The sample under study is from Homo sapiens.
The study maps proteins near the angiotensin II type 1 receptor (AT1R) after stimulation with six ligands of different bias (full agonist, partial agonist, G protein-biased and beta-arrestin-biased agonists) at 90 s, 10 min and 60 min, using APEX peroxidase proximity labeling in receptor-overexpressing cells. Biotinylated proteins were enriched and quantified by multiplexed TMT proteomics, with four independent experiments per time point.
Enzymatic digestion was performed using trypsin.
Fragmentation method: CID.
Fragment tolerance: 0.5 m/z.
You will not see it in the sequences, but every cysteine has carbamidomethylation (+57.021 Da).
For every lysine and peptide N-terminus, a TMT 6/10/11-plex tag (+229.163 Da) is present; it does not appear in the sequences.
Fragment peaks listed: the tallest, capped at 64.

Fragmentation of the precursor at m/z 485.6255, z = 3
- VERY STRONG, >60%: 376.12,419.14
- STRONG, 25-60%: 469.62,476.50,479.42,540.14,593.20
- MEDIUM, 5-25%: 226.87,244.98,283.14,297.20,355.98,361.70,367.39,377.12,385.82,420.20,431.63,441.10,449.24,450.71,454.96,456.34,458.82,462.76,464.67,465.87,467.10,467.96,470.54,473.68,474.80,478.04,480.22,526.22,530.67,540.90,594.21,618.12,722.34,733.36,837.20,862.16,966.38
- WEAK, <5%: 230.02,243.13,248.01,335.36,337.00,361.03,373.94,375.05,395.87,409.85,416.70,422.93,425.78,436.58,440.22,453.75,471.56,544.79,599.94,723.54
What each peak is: 376.12 y1+ +K; 244.98 y2++ +I; 733.36 y4+ +DE; 367.39 y4++; 431.63 y5++ +E; 544.79 y7++ +II; 593.20 b3+ +HII; 722.34 b4+ +E; 361.70 b4++; 419.14 b5++ +D; 966.38 b6+ +E; 540.14 b7++ +I; 474.80 b6-H2O++; 377.12 y1+ isotope; 594.21 b3+ isotope; 723.54 b4+ isotope
ID: HIIEDEIK
ID confidence: secure, 99%
Intensity explained: 48%; Bond coverage: 6 of 7; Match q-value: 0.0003; Protein: Adenomatous polyposis coli protein (APC, P25054); Neutral mass: 1453.855 Da